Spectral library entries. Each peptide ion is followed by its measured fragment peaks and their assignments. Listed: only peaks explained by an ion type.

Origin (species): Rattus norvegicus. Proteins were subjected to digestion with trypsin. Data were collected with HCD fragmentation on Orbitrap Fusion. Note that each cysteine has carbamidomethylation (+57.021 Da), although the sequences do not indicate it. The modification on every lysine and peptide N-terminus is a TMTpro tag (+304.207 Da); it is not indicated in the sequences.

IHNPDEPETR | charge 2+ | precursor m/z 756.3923
m/z=158.092 relInt=896 ion=y1-NH3
m/z=175.119 relInt=2635 ion=y1
m/z=227.102 relInt=813 ion=internal-EP
m/z=252.109 relInt=1858 ion=internal-HN
m/z=259.139 relInt=654 ion=y2-NH3
m/z=276.167 relInt=6742 ion=y2
m/z=305.214 relInt=4809 ion=tag ion
m/z=328.150 relInt=731 ion=internal-PET
m/z=390.304 relInt=3952 ion=a1
m/z=418.298 relInt=5966 ion=b1
m/z=441.245 relInt=749 ion=b5++
m/z=485.236 relInt=1918 ion=y4-NH3
m/z=502.262 relInt=8081 ion=y4
m/z=505.766 relInt=647 ion=b6++
m/z=555.357 relInt=2704 ion=b2
m/z=613.293 relInt=1311 ion=y5-H2O
m/z=631.304 relInt=9999 ion=y5
m/z=641.405 relInt=1372 ion=a3
m/z=669.400 relInt=5147 ion=b3
m/z=843.383 relInt=3221 ion=y7
m/z=881.478 relInt=2722 ion=b5
m/z=940.406 relInt=766 ion=y8-NH3
m/z=957.427 relInt=1532 ion=y8
m/z=1010.523 relInt=1557 ion=b6
m/z=1094.484 relInt=3092 ion=y9
Reliability: 0.99

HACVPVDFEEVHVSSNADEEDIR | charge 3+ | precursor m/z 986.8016
m/z=175.119 relInt=2715 ion=y1
m/z=209.140 relInt=1592 ion=internal-VH-CO
m/z=237.135 relInt=1936 ion=internal-VH
m/z=259.092 relInt=429 ion=internal-EE
m/z=263.103 relInt=420 ion=internal-DF
m/z=271.176 relInt=615 ion=y2-NH3
m/z=288.203 relInt=9999 ion=y2
m/z=305.214 relInt=1215 ion=tag ion
m/z=312.155 relInt=2049 ion=internal-PVD
m/z=337.174 relInt=1337 ion=b3++
m/z=366.177 relInt=467 ion=internal-EVH
m/z=386.708 relInt=1697 ion=b4++
m/z=403.230 relInt=604 ion=y3
m/z=414.279 relInt=773 ion=a1
m/z=442.273 relInt=2377 ion=b1
m/z=513.311 relInt=1622 ion=b2
m/z=521.187 relInt=448 ion=internal-DFEE
m/z=532.271 relInt=696 ion=y4
m/z=542.282 relInt=2307 ion=b7++
m/z=588.266 relInt=657 ion=internal-PVDFE
m/z=615.817 relInt=834 ion=b8++
m/z=661.315 relInt=1807 ion=y5
m/z=673.341 relInt=1810 ion=b3
m/z=680.337 relInt=1051 ion=b9++
m/z=717.308 relInt=908 ion=internal-PVDFEE
m/z=744.413 relInt=1146 ion=a4
m/z=744.858 relInt=1345 ion=b10++
m/z=772.409 relInt=5202 ion=b4
m/z=968.528 relInt=613 ion=b6
m/z=1083.558 relInt=642 ion=b7
m/z=1117.475 relInt=463 ion=y10-H2O
m/z=1135.485 relInt=3321 ion=y10
m/z=1234.551 relInt=1293 ion=y11
m/z=1235.555 relInt=1690 ion=y11 iso1
m/z=1371.611 relInt=929 ion=y12
Reliability: 0.99

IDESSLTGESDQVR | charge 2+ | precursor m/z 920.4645
m/z=158.092 relInt=1256 ion=y1-NH3
m/z=175.119 relInt=4414 ion=y1
m/z=305.214 relInt=5134 ion=tag ion
m/z=390.304 relInt=3194 ion=a1
m/z=402.246 relInt=9999 ion=y3
m/z=418.298 relInt=4141 ion=b1
m/z=533.326 relInt=3850 ion=b2
m/z=604.305 relInt=2517 ion=y5
m/z=634.371 relInt=779 ion=a3
m/z=662.366 relInt=1068 ion=b3
m/z=749.399 relInt=866 ion=b4
m/z=790.370 relInt=858 ion=y7
m/z=818.421 relInt=782 ion=b5-H2O
m/z=836.431 relInt=1562 ion=b5
m/z=891.416 relInt=1018 ion=y8
m/z=911.959 relInt=3110 ion=prec-NH3++
m/z=1178.565 relInt=1003 ion=y11
m/z=1307.606 relInt=1507 ion=y12
Reliability: 0.99

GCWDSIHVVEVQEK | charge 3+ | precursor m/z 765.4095
m/z=159.092 relInt=690 ion=imm W
m/z=209.140 relInt=1179 ion=internal-HV-CO
m/z=237.135 relInt=1164 ion=internal-HV
m/z=302.114 relInt=312 ion=internal-WD
m/z=305.214 relInt=1326 ion=tag ion
m/z=328.186 relInt=319 ion=internal-VVE
m/z=336.203 relInt=692 ion=internal-HVV
m/z=362.236 relInt=640 ion=b1
m/z=437.249 relInt=429 ion=internal-SIHV
m/z=451.320 relInt=3559 ion=y1
m/z=465.245 relInt=408 ion=internal-HVVE
m/z=522.266 relInt=2046 ion=b2
m/z=562.351 relInt=532 ion=y2-H2O
m/z=580.363 relInt=2649 ion=y2
m/z=580.777 relInt=9999 ion=b7++
m/z=630.311 relInt=3261 ion=b8++
m/z=636.368 relInt=447 ion=y8++
m/z=679.845 relInt=1126 ion=b9++
m/z=690.411 relInt=436 ion=y3-H2O
m/z=691.395 relInt=1570 ion=y3-NH3
m/z=708.344 relInt=550 ion=b3
m/z=708.421 relInt=2269 ion=y3
m/z=744.366 relInt=1822 ion=b10++
m/z=807.489 relInt=1615 ion=y4
m/z=823.373 relInt=2428 ion=b4
m/z=882.409 relInt=569 ion=a5
m/z=892.393 relInt=2325 ion=b5-H2O
m/z=910.404 relInt=6313 ion=b5
m/z=918.523 relInt=581 ion=y5-H2O
m/z=936.531 relInt=1549 ion=y5
m/z=995.493 relInt=1875 ion=a6
m/z=1005.477 relInt=1959 ion=b6-H2O
m/z=1023.488 relInt=6884 ion=b6
m/z=1035.600 relInt=2286 ion=y6
m/z=1134.667 relInt=865 ion=y7
m/z=1160.550 relInt=378 ion=b7
Reliability: 0.99

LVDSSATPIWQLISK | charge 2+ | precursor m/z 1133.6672
m/z=159.092 relInt=2136 ion=imm W
m/z=183.149 relInt=1846 ion=internal-PI-CO
m/z=199.108 relInt=514 ion=internal-TP
m/z=211.144 relInt=1296 ion=internal-PI
m/z=242.150 relInt=599 ion=internal-QL
m/z=305.215 relInt=5480 ion=tag ion
m/z=315.145 relInt=2205 ion=internal-WQ
m/z=390.304 relInt=4348 ion=a1
m/z=397.224 relInt=522 ion=internal-PIW
m/z=418.299 relInt=9999 ion=b1
m/z=428.229 relInt=1592 ion=internal-IWQ
m/z=451.320 relInt=7639 ion=y1
m/z=517.367 relInt=4416 ion=b2
m/z=525.282 relInt=1355 ion=internal-PIWQ
m/z=538.352 relInt=9939 ion=y2
m/z=632.394 relInt=5488 ion=b3
m/z=638.366 relInt=1576 ion=internal-PIWQL
m/z=651.436 relInt=4045 ion=y3
m/z=719.425 relInt=2298 ion=b4
m/z=751.448 relInt=544 ion=internal-PIWQLI
m/z=764.520 relInt=3494 ion=y4
m/z=778.463 relInt=533 ion=a5
m/z=788.447 relInt=990 ion=b5-H2O
m/z=806.458 relInt=1887 ion=b5
m/z=849.501 relInt=668 ion=a6
m/z=859.484 relInt=1384 ion=b6-H2O
m/z=875.551 relInt=707 ion=y5-NH3
m/z=877.494 relInt=4886 ion=b6
m/z=892.577 relInt=1508 ion=y5
m/z=950.547 relInt=1446 ion=a7
m/z=960.531 relInt=2897 ion=b7-H2O
m/z=978.542 relInt=7102 ion=b7
m/z=1078.657 relInt=1997 ion=y6
m/z=1160.683 relInt=614 ion=a9
m/z=1188.679 relInt=1941 ion=b9
m/z=1288.797 relInt=2100 ion=y8
m/z=1374.759 relInt=595 ion=b10
m/z=1375.759 relInt=691 ion=b10 iso1
Reliability: 0.99

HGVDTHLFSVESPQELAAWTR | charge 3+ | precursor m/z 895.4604
m/z=120.081 relInt=926 ion=imm F
m/z=175.119 relInt=2191 ion=y1
m/z=211.119 relInt=678 ion=internal-TH-CO
m/z=226.119 relInt=603 ion=internal-PQ
m/z=239.114 relInt=1394 ion=internal-TH
m/z=251.150 relInt=630 ion=internal-HL
m/z=276.166 relInt=543 ion=y2
m/z=305.214 relInt=1699 ion=tag ion
m/z=352.198 relInt=794 ion=internal-THL
m/z=355.161 relInt=1230 ion=internal-PQE
m/z=357.198 relInt=1623 ion=b4++
m/z=398.717 relInt=1778 ion=b5-H2O++
m/z=407.722 relInt=1081 ion=b5++
m/z=442.194 relInt=511 ion=internal-ESPQ
m/z=442.273 relInt=2015 ion=b1
m/z=467.246 relInt=3870 ion=b6-H2O++
m/z=476.252 relInt=9999 ion=b6++
m/z=499.294 relInt=689 ion=b2
m/z=523.789 relInt=806 ion=b7-H2O++
m/z=532.794 relInt=6553 ion=b7++
m/z=598.364 relInt=976 ion=b3
m/z=604.320 relInt=1032 ion=y5
m/z=606.328 relInt=2166 ion=b8++
m/z=640.838 relInt=3735 ion=b9-H2O++
m/z=649.844 relInt=1383 ion=b9++
m/z=690.372 relInt=528 ion=b10-H2O++
m/z=713.390 relInt=4776 ion=b4
m/z=717.404 relInt=1359 ion=y6
m/z=796.427 relInt=3042 ion=b5-H2O
m/z=814.438 relInt=4511 ion=b5
m/z=846.447 relInt=746 ion=y7
m/z=951.497 relInt=951 ion=b6
m/z=974.504 relInt=581 ion=y8
m/z=1071.557 relInt=4499 ion=y9
m/z=1158.588 relInt=3989 ion=y10
m/z=1269.622 relInt=497 ion=y11-H2O
m/z=1287.631 relInt=2859 ion=y11
m/z=1386.700 relInt=1482 ion=y12
m/z=1473.732 relInt=2643 ion=y13
m/z=1620.799 relInt=2558 ion=y14
m/z=1733.891 relInt=582 ion=y15
Reliability: 0.99